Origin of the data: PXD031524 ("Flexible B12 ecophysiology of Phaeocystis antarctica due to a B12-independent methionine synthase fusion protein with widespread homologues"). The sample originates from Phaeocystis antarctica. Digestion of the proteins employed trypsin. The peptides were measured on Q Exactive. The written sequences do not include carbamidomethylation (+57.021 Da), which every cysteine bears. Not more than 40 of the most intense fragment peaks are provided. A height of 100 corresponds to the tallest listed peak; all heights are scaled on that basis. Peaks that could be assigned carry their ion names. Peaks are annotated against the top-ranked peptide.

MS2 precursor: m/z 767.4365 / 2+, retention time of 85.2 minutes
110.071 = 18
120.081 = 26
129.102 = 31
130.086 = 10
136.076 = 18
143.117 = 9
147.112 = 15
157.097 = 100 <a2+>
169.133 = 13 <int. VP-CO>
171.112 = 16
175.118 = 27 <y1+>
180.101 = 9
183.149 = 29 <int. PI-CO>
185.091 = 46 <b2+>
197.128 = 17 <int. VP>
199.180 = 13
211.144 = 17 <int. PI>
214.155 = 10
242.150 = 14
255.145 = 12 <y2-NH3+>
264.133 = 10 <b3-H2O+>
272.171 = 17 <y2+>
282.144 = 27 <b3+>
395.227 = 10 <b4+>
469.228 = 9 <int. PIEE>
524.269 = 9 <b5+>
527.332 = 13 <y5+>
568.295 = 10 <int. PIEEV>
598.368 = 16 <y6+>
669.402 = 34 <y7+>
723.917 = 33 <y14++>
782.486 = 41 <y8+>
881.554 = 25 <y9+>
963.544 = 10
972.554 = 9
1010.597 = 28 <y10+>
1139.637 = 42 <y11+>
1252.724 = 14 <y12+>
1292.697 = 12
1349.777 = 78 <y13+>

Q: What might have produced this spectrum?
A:
#1 SPPIEEVIAAGVVPR (confidence 0.99)

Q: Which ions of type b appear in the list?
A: b2, b3, b4 and b5.